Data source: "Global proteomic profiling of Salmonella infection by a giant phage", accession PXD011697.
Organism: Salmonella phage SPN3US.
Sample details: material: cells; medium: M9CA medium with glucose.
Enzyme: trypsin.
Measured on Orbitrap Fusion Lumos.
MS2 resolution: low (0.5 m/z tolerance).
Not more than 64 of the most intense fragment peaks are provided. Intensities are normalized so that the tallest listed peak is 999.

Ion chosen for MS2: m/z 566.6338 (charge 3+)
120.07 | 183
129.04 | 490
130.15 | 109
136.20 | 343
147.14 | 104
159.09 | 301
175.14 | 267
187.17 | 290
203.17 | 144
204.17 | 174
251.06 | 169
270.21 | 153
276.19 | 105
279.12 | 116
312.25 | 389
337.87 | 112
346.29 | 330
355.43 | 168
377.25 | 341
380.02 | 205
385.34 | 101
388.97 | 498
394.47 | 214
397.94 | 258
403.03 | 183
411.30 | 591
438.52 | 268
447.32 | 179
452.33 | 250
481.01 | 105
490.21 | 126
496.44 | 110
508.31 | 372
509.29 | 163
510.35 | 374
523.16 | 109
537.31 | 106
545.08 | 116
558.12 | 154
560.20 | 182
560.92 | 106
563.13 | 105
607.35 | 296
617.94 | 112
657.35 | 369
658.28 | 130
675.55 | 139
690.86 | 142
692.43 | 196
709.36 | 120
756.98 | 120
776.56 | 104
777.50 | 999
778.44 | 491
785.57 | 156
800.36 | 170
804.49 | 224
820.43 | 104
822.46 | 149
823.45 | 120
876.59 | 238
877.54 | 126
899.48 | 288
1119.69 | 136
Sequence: EKGHEQLVGLVMTEK [confident]
Elemental formula: C73H124N20O24S; Calculated mass: 1696.8818 Da; Cleavages seen: 9 of 14; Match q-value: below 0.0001; Neutral mass: 1696.880 Da
Fragment matches:
147.14,y1
276.19,y2
355.43,b6^2
377.25,y3
397.94,b11^3
452.33,b4
481.01,b9-H2O^2 or y13^3
490.21,b9^2 or y4-H2O
508.31,y4
509.29,y4 isotope
537.31,b10-H2O^2
560.92,prec-H2O^3
607.35,y5
692.43,y12^2 or b6-NH3
709.36,b6
777.50,y7
778.44,y7 isotope
804.49,b7-H2O
822.46,b7
876.59,y8
877.54,y8 isotope